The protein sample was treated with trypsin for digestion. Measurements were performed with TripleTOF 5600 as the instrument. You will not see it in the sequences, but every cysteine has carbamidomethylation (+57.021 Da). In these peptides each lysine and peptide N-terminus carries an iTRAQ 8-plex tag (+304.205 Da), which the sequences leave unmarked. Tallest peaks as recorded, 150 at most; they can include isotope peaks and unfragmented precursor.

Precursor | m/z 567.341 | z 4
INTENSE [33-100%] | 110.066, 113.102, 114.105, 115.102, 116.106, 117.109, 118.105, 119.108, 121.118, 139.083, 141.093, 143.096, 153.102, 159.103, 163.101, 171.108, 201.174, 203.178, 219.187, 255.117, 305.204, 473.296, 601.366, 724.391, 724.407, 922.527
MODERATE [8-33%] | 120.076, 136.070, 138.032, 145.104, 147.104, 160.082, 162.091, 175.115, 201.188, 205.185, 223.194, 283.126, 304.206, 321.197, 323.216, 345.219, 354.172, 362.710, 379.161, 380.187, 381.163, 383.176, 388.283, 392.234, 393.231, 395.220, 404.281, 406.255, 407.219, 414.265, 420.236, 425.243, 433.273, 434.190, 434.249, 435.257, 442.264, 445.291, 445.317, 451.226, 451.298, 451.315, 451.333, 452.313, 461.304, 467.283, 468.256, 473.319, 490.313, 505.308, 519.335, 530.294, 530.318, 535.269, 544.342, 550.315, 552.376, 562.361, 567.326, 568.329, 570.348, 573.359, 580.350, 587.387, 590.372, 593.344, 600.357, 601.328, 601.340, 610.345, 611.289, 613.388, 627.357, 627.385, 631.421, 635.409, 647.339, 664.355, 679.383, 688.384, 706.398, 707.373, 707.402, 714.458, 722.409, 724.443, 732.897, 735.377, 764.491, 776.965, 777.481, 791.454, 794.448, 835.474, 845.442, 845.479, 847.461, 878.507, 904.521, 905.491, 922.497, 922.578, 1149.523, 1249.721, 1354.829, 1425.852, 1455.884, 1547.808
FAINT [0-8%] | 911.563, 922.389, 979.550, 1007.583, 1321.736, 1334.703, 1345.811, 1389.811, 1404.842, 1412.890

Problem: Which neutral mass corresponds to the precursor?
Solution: 2265.335 Da, i.e. (m/z − 1.00728) × 4.

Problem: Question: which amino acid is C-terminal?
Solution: Arginine (R)

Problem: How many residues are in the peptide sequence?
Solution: 16 residues in total.

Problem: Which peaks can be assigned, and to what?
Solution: 345.219 y3 +AVR, 627.357 y6 +PGQ, 724.407 y7 +P, 362.710 y7++, 922.497 y9 +PT, 1354.829 y10 +K, 1455.884 y11 +T, 776.965 y12++ +P, 473.296 b2 +PA, 601.366 b3 +Q, 714.458 b4 +L, 707.373 y7-NH3, 905.491 y9-NH3, 573.359 a3, 113.102 tag reporter, 114.105 tag reporter, 115.102 tag reporter, 116.106 tag reporter, 117.109 tag reporter, 118.105 tag reporter, 119.108 tag reporter, 121.118 tag reporter

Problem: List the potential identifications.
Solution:
- PAQLPTKPTPPGQAVR: high